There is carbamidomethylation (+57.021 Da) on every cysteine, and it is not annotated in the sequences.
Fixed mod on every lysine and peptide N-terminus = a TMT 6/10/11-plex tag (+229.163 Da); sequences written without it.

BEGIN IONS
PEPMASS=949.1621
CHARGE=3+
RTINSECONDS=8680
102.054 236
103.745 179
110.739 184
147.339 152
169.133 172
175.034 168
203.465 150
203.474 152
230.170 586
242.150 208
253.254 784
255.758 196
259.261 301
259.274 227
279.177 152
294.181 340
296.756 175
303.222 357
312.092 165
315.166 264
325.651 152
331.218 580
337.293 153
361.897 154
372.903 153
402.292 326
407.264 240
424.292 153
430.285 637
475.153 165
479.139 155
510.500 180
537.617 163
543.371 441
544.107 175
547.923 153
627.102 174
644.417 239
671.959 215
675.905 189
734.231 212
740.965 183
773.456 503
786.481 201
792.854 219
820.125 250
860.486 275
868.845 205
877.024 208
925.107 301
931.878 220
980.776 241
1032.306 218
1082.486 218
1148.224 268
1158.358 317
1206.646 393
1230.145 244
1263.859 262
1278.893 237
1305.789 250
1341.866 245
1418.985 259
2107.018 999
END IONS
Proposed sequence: TVITESGETVERPEGYEPPVLQSV
Confidence in the match: 90%
Mods: only the fixed ones; Theoretical neutral mass: 2844.4596 Da; Bonds covered: 7 of 23; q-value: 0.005; Protein match: Small ribosomal subunit protein eS1 (MGAL_10B057105, A0A8B6CX88); Stretches of unproven order: G7-E17, P18-V24
Annotated peaks: 2107.02 (b17); 430.29 (b2); 230.17 (cleaved tag); 331.22 (b1); 773.46 (b5); 543.37 (b3); 303.22 (a1); 294.18 (internal PPV); 402.29 (a2); 860.49 (b6); 315.17 (y3-H2O); 407.26 (internal PPVL); 644.42 (b4); 102.05 (immonium E)

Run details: The biological source of the sample is Mytilus galloprovincialis. Sample conditions: material: oocytes; multiplexed conditions: seawater control, DMSO 1.5 M, ethylene glycol 1.5 M, each cryoprotectant with flash freezing or monitored slow freezing; fraction: 2. Digestion was done with trypsin. Tandem mass spectra were obtained on LTQ Orbitrap Elite.